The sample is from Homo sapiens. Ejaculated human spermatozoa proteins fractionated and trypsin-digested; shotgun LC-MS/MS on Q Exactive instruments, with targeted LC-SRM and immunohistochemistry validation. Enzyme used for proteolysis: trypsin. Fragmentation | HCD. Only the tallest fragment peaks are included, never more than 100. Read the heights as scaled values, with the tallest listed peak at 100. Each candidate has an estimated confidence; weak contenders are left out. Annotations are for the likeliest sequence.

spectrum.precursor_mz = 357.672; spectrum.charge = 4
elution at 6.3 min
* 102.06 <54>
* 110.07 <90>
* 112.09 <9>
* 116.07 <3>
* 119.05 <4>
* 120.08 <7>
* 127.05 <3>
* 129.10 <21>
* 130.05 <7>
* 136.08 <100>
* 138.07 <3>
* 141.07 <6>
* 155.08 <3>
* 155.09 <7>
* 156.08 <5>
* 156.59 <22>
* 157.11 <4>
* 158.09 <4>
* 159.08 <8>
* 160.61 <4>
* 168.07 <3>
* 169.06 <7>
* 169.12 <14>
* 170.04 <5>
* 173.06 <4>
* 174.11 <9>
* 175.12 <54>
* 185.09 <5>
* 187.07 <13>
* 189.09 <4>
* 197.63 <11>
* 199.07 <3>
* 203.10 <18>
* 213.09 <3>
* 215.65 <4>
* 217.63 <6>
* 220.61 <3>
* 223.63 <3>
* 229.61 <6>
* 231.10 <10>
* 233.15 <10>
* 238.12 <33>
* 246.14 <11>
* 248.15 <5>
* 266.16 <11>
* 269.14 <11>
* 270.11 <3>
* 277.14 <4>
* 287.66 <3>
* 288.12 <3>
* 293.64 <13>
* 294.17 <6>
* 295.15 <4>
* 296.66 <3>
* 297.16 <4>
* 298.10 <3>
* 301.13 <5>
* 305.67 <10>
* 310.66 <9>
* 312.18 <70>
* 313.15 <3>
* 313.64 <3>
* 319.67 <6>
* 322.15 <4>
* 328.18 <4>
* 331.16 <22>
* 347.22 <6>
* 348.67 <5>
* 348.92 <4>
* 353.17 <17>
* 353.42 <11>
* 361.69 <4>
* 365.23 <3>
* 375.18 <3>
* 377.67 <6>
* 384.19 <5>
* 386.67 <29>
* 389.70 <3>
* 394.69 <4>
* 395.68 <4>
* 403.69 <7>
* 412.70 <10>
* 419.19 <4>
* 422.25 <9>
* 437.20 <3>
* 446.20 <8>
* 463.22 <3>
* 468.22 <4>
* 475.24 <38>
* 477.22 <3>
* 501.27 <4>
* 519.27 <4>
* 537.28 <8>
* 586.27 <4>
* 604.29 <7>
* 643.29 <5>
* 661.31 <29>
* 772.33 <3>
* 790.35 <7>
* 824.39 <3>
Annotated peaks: y1 +R at 175.12, y2 +H at 312.18, y2++ at 156.59, y3 +Y at 475.24, y3++ at 238.12, y4 +E at 604.29, y5 +G at 661.31, y5++ at 331.16, y6 +E at 790.35, y6++ at 395.68, y7++ +T at 446.20, b2 +HK at 266.16, b3 +V at 365.23, b4 +G at 422.25, b5 +D at 537.28, b5++ at 269.14, b6++ +T at 319.67, b7++ +E at 384.19, b8 +G at 824.39, b8++ at 412.70, b9++ +E at 477.22, y1-H2O at 157.11, y1-NH3 at 158.09, y2-NH3 at 295.15, y3-NH3++ at 229.61, y4-H2O at 586.27, y4-H2O++ at 293.64, y5-H2O at 643.29, y5-H2O++ at 322.15, y6-H2O at 772.33, y6-H2O++ at 386.67, y7-H2O++ at 437.20, b2-H2O at 248.15, b3-H2O at 347.22, b3-H2O++ at 174.11, b5-H2O at 519.27, b6-H2O++ at 310.66, b7-H2O++ at 375.18, b8-H2O++ at 403.69, b9-H2O++ at 468.22, precursor-H2O++++ at 353.17, EG-CO internal at 159.08, EG-H2O internal at 169.06, GD internal at 173.06, EG internal at 187.07, TE-CO internal at 203.10, TE-H2O internal at 213.09, TE internal at 231.10, TEG-H2O internal at 270.11, TEG internal at 288.12, YH internal at 301.13, E immonium at 102.06, H immonium at 110.07, R-NH3 immonium at 112.09, Y immonium at 136.08, precursor-H2O++++ iso1 at 353.42
Best hit: HKVGDTEGEYHR [very high, 99%]
Elemental formula: C60H90N20O21
Theoretical neutral mass: 1426.6589 Da
Source protein: A-kinase anchor protein 4 (AKAP4, Q5JQC9)
Residues: 138-149